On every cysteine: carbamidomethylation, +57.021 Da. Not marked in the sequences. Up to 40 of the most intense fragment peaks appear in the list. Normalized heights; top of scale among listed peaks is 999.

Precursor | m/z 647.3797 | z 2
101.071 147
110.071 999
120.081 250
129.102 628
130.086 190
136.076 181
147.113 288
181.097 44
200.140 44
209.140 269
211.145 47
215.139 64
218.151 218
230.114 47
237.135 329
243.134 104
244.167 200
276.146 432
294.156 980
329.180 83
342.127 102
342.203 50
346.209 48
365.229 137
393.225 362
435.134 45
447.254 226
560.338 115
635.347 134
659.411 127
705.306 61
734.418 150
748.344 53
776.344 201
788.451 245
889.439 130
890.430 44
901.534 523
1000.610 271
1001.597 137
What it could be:
#1 GVHVLEVLTQAK (almost certain)
Modified residues: none | Elemental formula: C58H100N16O17 | Theoretical neutral mass: 1292.7452 Da | Bond coverage: 9 of 11 | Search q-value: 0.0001 | Source protein: Cadmium, zinc and cobalt-transporting ATPase (cadA, Q59465) | Location: 372-383 | Protein's organism: Helicobacter pylori | Neutral mass: 1292.745 Da | Order not fixed by the main ion series: G1-H3
Fragment matches: [(147.113, "y1"), (218.151, "y2"), (346.209, "y3"), (447.254, "y4"), (560.338, "y5"), (659.411, "y6"), (788.451, "y7"), (901.534, "y8"), (1000.610, "y9"), (294.156, "b3"), (393.225, "b4"), (635.347, "b6"), (734.418, "b7"), (130.086, "y1-NH3"), (200.140, "y2-H2O"), (329.180, "y3-NH3"), (276.146, "b3-H2O"), (129.102, "a2"), (365.229, "a4"), (209.140, "int. VH-CO"), (215.139, "int. LT"), (230.114, "int. TQ"), (237.135, "int. VH"), (243.134, "int. LE"), (342.203, "int. VLE"), (101.071, "imm(Q)"), (110.071, "imm(H)")]

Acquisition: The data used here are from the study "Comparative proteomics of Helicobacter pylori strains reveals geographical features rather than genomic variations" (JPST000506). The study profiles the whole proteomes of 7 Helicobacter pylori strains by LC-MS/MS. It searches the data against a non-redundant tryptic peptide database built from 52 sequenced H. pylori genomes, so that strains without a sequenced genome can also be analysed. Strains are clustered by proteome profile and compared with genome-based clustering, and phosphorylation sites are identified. Recorded for this sample: organism: Helicobacter pylori. Digested with trypsin.